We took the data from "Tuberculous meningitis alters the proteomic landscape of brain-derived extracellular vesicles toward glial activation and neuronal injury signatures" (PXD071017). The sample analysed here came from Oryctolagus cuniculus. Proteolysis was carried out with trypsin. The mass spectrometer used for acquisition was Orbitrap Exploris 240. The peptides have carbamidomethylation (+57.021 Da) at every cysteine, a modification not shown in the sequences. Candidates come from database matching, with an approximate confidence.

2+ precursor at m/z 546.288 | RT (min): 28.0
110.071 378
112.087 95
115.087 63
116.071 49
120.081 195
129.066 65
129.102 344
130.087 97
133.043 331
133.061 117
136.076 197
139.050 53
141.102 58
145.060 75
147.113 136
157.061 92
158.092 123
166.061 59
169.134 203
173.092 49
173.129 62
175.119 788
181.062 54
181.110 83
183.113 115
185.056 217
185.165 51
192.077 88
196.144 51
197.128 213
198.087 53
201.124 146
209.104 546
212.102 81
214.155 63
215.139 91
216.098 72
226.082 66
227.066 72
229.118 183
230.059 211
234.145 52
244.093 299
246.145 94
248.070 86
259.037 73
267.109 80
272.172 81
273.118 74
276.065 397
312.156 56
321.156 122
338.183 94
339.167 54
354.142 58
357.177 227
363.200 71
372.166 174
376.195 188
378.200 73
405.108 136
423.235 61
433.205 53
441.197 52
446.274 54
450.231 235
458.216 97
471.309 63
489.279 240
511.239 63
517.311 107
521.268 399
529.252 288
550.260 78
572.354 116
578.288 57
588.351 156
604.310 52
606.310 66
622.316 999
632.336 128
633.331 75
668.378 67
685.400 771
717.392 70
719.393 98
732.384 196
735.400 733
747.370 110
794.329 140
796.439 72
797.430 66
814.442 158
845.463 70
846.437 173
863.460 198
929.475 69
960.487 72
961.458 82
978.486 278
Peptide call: LDQLTASSTR 99%
Cleavages seen: 8 of 9 | Protein's organism: Oryctolagus cuniculus | Observed mass: 1090.561 Da | Stretches of unproven order: S8-T9
Ions assigned: 175.119 y(1), 363.200 y(3), 450.231 y(4), 521.268 y(5), 622.316 y(6), 735.400 y(7), 863.460 y(8), 978.486 y(9), 229.118 b(2), 357.177 b(3), 158.092 y(1)-NH3, 433.205 y(4)-NH3, 604.310 y(6)-H2O, 717.392 y(7)-H2O, 846.437 y(8)-NH3, 961.458 y(9)-NH3, 339.167 b(3)-H2O, 201.124 a(2), 112.087 immonium R-NH3
Probable second peptide in the scan: CDEPVLSNR (2+), giving 276.065 b(2), 376.195 y(3), 405.108 b(3), 489.279 y(4), 588.351 y(5), 685.400 y(6), 814.442 y(7), 929.475 y(8)